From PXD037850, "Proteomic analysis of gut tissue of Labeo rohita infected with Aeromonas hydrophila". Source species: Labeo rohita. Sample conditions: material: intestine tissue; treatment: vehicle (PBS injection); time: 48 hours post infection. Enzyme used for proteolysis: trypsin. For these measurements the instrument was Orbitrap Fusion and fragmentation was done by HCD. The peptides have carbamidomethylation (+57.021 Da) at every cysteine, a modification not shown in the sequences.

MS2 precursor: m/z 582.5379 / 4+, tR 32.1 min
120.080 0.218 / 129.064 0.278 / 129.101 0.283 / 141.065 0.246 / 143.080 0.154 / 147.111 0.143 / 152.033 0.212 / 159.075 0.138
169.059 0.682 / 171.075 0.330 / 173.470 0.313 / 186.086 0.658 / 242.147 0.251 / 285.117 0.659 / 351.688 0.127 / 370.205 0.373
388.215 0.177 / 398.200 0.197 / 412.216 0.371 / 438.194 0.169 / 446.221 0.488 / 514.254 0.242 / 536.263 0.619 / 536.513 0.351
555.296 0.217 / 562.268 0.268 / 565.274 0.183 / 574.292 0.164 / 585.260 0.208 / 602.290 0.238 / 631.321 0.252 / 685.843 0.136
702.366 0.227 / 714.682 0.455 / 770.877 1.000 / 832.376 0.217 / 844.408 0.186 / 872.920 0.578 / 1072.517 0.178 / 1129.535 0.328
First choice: GQP(ox)GNIGFP(ox)GP(ox)KGPSGEAGKP(ox)GEK
Confidence: 0.35
Lower-ranked matches: anything else [0.65]
Measured neutral mass: 2326.122 Da
Peaks accounted for: 147.111 (y1); 446.221 (y4); 702.366 (y7); 351.688 (y7++); 1072.517 (y11); 1129.535 (y12); 565.274 (y12++); 685.843 (y14++); 770.877 (y16++); 514.254 (y16+++); 844.408 (y17++); 872.920 (y18++); 714.682 (y22+++); 536.263 (y22++++); 186.086 (b2); 129.101 (y1-H2O); 169.059 (b2-NH3); 129.064 (internal AG); 143.080 (internal P(ox)G-CO); 171.075 (internal P(ox)G); 242.147 (internal P(ox)K); 285.117 (internal P(ox)GN); 370.205 (internal KGPS); 398.200 (internal P(ox)GNI); 412.216 (internal P(ox)GP(ox)K); 602.290 (internal P(ox)GNIGF); 120.080 (immonium F); 536.513 (y22++++ isotope)